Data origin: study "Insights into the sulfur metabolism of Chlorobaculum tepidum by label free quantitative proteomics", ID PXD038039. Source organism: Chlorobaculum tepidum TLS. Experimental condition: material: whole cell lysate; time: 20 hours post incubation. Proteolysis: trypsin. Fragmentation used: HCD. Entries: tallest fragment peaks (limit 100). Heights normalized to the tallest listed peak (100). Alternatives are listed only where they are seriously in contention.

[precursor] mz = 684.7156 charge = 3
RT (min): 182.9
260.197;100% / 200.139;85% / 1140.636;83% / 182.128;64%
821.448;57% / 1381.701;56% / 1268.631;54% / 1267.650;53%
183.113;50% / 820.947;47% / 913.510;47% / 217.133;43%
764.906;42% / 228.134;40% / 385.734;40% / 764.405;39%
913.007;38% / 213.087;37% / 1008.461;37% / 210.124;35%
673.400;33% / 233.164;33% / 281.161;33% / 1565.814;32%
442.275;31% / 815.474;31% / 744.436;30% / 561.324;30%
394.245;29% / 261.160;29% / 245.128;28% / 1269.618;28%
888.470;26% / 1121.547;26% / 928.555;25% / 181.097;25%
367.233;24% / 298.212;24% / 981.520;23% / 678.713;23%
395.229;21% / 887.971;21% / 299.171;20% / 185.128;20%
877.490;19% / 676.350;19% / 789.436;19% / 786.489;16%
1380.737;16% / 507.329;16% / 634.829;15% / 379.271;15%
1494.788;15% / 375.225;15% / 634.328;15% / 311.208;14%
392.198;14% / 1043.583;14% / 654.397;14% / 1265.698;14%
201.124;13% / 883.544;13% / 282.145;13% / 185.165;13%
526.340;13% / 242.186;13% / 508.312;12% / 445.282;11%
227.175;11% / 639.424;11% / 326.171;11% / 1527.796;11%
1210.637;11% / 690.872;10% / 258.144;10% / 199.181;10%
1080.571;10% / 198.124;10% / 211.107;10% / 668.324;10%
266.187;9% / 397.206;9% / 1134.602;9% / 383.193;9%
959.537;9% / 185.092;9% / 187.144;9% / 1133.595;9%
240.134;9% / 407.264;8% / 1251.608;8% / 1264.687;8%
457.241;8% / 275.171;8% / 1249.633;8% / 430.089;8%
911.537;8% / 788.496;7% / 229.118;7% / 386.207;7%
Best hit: unassigned
Measured neutral mass: 2051.125 Da